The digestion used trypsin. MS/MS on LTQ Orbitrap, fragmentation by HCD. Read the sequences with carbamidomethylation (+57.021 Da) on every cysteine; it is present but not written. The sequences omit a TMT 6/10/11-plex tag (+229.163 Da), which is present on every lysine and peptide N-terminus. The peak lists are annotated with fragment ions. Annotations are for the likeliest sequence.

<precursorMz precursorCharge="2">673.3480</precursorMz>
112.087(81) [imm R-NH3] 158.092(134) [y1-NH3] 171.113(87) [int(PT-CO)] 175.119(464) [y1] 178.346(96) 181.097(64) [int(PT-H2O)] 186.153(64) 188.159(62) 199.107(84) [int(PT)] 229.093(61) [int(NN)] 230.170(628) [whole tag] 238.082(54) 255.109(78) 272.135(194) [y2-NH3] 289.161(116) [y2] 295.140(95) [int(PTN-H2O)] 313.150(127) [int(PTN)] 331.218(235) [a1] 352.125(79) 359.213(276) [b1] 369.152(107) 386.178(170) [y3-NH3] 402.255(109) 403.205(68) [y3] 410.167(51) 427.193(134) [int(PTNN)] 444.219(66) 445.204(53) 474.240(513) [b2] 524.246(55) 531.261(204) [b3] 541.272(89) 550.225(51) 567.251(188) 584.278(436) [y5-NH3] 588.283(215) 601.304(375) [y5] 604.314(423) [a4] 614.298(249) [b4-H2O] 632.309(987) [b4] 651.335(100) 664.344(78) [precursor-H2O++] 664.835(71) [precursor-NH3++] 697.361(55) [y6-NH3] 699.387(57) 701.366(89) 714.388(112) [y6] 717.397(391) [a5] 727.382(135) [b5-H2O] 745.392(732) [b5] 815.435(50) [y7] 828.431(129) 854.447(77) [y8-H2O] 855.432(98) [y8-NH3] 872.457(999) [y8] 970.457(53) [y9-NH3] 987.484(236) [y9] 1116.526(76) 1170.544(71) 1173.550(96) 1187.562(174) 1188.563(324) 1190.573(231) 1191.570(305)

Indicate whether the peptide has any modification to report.
No.

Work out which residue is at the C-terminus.
R (arginine).

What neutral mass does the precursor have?
1344.681 Da, where the mass equals 2 times (m/z − 1.00728).

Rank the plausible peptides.
EDGTLPTNNR 0.99

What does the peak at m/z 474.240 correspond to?
m/z 474.240 is identified as b2, representing the first 2 residues (ED), charge 1+.